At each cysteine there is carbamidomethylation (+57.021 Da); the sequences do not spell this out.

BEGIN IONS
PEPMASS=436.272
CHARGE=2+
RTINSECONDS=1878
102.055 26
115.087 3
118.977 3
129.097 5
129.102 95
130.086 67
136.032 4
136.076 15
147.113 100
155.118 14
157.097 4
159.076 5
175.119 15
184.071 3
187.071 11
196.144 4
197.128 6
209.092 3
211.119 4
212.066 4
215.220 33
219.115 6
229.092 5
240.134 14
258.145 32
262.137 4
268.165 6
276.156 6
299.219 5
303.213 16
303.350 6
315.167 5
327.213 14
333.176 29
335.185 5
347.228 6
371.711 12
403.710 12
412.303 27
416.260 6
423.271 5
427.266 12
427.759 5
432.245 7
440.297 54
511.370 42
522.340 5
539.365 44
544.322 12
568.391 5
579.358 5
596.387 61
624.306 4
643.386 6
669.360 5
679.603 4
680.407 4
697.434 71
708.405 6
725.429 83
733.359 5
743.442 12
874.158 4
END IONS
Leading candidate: RAVIVGEK
Assignment confidence: 99%
Alternatives: none in contention
Calculated monoisotopic mass: 870.5287 Da; Intensity explained: 76%; Bonds covered: 5 of 7; Order not fixed by the main ion series: R1-V3
Fragment matches: 102.055 E immonium, 129.102 y_1-H2O, 130.086 y_1-NH3, 147.113 y_1, 157.097 int(VG), 159.076 int(GE-CO), 187.071 int(GE), 211.119 b_2-NH3, 258.145 y_2-H2O, 276.156 y_2, 299.219 a_3, 315.167 y_3-H2O, 327.213 b_3, 333.176 y_3, 412.303 a_4, 423.271 b_4-NH3, 427.266 prec-H2O^2+, 427.759 prec-NH3^2+, 432.245 y_4, 440.297 b_4, 511.370 a_5, 522.340 b_5-NH3, 539.365 b_5, 568.391 a_6, 579.358 b_6-NH3, 596.387 b_6, 697.434 a_7, 708.405 b_7-NH3, 725.429 b_7

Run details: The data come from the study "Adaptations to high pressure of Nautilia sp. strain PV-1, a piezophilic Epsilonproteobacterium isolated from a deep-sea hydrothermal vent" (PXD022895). The sample is from Nautilia sp. PV-1. Experimental condition: strain: PV-1; material: cells; genome: NZ_CP026530. Digestion was done with trypsin. Spectra from Q Exactive HF.